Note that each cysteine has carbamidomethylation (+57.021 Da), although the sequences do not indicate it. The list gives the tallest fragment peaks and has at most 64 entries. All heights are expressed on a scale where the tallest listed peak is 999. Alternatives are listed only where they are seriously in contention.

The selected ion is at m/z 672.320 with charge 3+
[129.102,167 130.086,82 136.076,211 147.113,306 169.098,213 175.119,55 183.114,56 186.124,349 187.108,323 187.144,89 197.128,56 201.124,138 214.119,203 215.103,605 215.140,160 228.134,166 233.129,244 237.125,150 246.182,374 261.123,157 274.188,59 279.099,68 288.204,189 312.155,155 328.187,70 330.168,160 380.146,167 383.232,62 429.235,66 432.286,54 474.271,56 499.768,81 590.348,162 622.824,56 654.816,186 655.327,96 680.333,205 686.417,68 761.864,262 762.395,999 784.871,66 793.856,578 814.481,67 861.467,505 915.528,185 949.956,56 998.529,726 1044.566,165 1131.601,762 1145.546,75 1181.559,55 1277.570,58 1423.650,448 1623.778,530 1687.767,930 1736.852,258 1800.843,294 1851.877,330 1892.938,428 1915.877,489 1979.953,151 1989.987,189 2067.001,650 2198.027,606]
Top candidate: VDLTYDYM(+15.99)HVGDSASVVK, 0.99
Mods: oxidation on M8
Elemental formula: C88H135N21O31S
Calculated mass: 2013.9354 Da
Intensity explained: 59%
Backbone bonds with an ion: 14 of 17
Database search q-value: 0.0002
Observed mass: 2013.938 Da
Residues the ladder does not order: G11-D12, S13-A14, S15-V16
Peaks accounted for:
mz,ion
147.113,y1
246.182,y2
432.286,y4
590.348,y6
762.395,y8
861.467,y9
998.529,y10
499.768,y10^2
1145.546,y11
654.816,y12^2
1423.650,y13
793.856,y14^2
1687.767,y15
1800.843,y16
1915.877,y17
215.103,b2
328.187,b3
429.235,b4
129.102,y1-H2O
130.086,y1-NH3
761.864,y14-CH4SO^2
1736.852,y16-CH4SO
1851.877,y17-CH4SO
187.108,a2
187.144,internal-LT-CO
197.128,internal-LT-H2O
215.140,internal-LT
279.099,internal-YD
312.155,internal-DLT-H2O
330.168,internal-DLT
380.146,internal-TYD
136.076,imm Y

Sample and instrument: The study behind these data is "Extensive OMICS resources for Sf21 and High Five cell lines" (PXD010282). The study's record names Spodoptera frugiperda and Trichoplusia ni. Recorded for this sample: strain: High Five; material: cells; extract: tryptic peptides, high pH reversed-phase prefractionated; method: MaxQuant Andromeda peak list, HCD FTMS. Protein digestion was performed with trypsin. Note that fragments of known charge are reported as if singly charged.